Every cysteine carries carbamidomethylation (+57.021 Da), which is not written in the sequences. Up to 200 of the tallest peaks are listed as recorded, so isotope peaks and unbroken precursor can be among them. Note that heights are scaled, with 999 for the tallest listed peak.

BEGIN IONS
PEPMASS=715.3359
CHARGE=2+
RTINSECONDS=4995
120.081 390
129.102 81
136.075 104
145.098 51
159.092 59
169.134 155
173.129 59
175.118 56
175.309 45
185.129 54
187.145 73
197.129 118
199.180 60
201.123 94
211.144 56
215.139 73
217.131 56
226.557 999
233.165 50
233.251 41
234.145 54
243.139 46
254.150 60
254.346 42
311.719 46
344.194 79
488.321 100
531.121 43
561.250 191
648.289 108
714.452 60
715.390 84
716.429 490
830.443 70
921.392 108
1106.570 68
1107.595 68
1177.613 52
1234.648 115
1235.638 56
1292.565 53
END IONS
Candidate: ITFFSWSPDDSK
How sure: 90%
Could also be: none
Mods: none; Formula: C67H92N14O21; Calculated monoisotopic mass: 1428.6561 Da; Error: +0.8 ppm; Intensity explained: 29%; Cleavages seen: 5 of 11; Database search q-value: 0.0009; Neutral mass: 1428.657 Da; Order not fixed by the main ion series: I1-T2, S5-W6, P8-D10, S11-K12
Labelled peaks: imm(F) at 120.08; y1-H2O at 129.10; imm(W) at 159.09; a2 at 187.15; b2-H2O at 197.13; b2 at 215.14; y2 at 234.15; b3-H2O at 344.19; y5 at 561.25; y6 at 648.29; y8 at 921.39

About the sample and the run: The sample derives from Fomitopsis pinicola. Cleavage enzyme: trypsin. The instrument used was Orbitrap Exploris 480.